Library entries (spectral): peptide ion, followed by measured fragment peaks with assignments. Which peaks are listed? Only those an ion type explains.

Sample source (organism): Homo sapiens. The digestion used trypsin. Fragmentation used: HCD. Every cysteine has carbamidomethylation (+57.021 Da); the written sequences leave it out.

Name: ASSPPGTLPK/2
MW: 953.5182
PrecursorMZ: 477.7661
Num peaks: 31
129.102 84 y1-H2O
130.087 12 y1-NH3
131.081 96 a2
141.066 43 b2-H2O
147.113 56 y1
155.081 17 internal PG
157.097 252 internal SP-CO
159.076 68 b2
167.081 146 internal SP-H2O
185.092 111 internal SP
226.155 104 y2-H2O
228.098 130 b3-H2O
238.118 20 internal PGT-H2O
244.165 340 y2
256.129 83 internal PGT
306.689 157 y6^2+
353.184 12 internal PPGT
355.215 548 y7^2+
357.249 33 y3
369.214 100 internal PGTL
389.725 289 y8-H2O^2+
398.731 15 y8^2+
458.299 13 y4
466.265 145 internal PPGTL
497.305 16 y5-H2O
515.319 214 y5
594.357 64 y6-H2O
612.371 999 y6
691.414 51 y7-H2O
709.423 379 y7
796.458 91 y8
Probability: 0.99

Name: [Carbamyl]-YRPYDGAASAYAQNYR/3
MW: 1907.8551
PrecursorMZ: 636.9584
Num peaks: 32
207.112 122 internal AY-CO
235.107 75 internal AY
338.181 71 y2
363.176 157 b2
398.173 68 b6^2+
407.695 81 y6^2+
433.692 103 b7^2+
452.223 170 y3
469.213 54 b8^2+
503.721 159 b9-H2O^2+
512.731 48 b9^2+
539.241 55 b10-H2O^2+
563.257 86 y4-NH3
580.282 478 y4
634.292 63 y5-NH3
651.318 890 y5
738.316 178 b5
795.339 523 b6
814.381 999 y6
838.376 89 a7
866.376 679 b7
868.395 42 y7-NH3
885.419 322 y7
909.418 91 a8
937.413 280 b8
972.449 340 y8
1006.433 310 b9-H2O
1024.443 124 b9
1043.485 78 y9
1067.487 96 a10
1095.480 336 b10
1258.555 43 b11
Probability: 0.99

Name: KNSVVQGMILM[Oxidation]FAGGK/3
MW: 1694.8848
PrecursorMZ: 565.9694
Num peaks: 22
120.081 106 imm(F)
129.103 97 y1-H2O
147.113 43 y1
261.156 325 y3
332.193 124 y4
348.688 86 b7-NH3^2+
357.201 117 b7^2+
370.197 82 y7^2+
429.245 109 b4
479.261 270 y5
528.312 372 b5
562.294 113 y6-CH4SO
626.298 687 y6
675.381 571 y7-CH4SO
713.390 594 b7
739.380 999 y7
788.469 334 y8-CH4SO
827.413 113 b8-NH3
844.428 566 b8
852.459 499 y8
957.516 143 b9
1040.533 237 y10
Probability: 0.99